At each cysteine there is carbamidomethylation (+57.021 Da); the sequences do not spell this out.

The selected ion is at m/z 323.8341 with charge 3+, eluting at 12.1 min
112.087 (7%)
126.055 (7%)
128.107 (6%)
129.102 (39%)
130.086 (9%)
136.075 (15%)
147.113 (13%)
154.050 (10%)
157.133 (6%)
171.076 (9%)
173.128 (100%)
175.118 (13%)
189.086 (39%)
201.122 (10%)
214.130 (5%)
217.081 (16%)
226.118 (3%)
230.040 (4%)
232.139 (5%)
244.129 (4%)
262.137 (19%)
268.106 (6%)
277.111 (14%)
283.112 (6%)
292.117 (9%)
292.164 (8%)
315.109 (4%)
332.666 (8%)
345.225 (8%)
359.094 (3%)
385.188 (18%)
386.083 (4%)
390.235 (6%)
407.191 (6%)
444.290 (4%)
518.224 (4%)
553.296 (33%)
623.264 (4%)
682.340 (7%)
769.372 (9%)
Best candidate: SLSEYKDK
Estimated probability: 99%
Molecular formula: C42H68N10O16 | Monoisotopic mass: 968.4815 Da | Precursor mass error: -1.0 ppm | Protein: Uncharacterized protein (AXG93_1962s1700, A0A176WF98) | Protein positions: 607-614 | Protein's organism: Marchantia polymorpha | Observed mass: 968.480 Da | Residues whose order the peaks leave open: S1-L2
Identified fragments: a2 173.128 | int SE-CO 189.086 | y1-H2O 129.102 | y4 553.296 | y2 262.137 | y6++ 385.188 | int SE 217.081 | imm(Y) 136.075 | y1 147.113 | b2 201.122 | y6 769.372 | y1-NH3 130.086 | int YK 292.164 | y5-H2O++ 332.666 | y5 682.340 | y3 390.235 | int YKD 407.191 | y2-H2O 244.129

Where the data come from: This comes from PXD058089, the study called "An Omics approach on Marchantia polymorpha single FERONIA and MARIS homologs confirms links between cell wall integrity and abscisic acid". The sample originates from Marchantia polymorpha. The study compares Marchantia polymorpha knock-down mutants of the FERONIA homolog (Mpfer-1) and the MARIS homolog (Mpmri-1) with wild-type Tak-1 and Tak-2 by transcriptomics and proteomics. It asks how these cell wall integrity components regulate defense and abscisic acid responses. Peptides were generated by digestion with trypsin. Fragmentation by HCD; spectra measured on Q Exactive Plus.